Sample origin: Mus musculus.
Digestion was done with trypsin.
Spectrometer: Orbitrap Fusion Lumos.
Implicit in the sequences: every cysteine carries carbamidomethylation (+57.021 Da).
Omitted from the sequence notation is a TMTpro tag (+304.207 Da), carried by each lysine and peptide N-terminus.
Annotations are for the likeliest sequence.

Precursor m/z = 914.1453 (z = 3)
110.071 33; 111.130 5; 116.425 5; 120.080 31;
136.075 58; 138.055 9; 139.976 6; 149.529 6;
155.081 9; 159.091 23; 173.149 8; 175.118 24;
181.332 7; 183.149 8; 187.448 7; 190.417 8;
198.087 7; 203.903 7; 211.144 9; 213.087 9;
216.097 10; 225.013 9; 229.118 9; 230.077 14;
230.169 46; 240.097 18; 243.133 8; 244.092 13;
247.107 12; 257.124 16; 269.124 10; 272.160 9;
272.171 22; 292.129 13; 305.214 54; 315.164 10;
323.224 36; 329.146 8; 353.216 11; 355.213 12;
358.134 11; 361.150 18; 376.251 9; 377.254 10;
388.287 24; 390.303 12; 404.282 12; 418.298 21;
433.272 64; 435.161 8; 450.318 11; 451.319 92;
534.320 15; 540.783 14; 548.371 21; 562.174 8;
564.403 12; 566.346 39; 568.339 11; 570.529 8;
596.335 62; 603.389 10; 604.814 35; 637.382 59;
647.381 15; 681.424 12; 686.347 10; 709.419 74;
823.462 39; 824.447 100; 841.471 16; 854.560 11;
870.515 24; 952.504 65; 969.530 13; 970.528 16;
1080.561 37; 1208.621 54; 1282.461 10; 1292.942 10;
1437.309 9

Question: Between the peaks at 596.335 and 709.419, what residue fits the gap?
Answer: Gap: 113.084 | Match: leucine or isoleucine (L/I) | Residue mass: 113.084

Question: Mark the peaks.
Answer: 451.319 is y1 | 566.346 is y2 | 637.382 is y3 | 823.462 is y4 | 970.528 is y5 | 433.272 is b1 | 596.335 is b2 | 709.419 is b3 | 824.447 is b4 | 952.504 is b5 | 1080.561 is b6 | 1208.621 is b7 | 568.339 is a2 | 681.424 is a3 | 198.087 is internal QS-18 | 216.097 is internal QS | 229.118 is internal LD | 244.092 is internal DQ | 257.124 is internal QQ | 272.160 is internal SAL | 292.129 is internal QY | 120.080 is F immonium | 136.075 is Y immonium | 159.091 is W immonium | 305.214 is intact tag

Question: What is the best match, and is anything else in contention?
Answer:
- QYLDQQQYQSALFWADK (confidence 99%)

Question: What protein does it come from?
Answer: Cell division cycle protein 16 homolog (Cdc16, Q8R349), residues 12 to 28.

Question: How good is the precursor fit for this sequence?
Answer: Theoretical m/z = 914.1457, thus error = -0.5 ppm.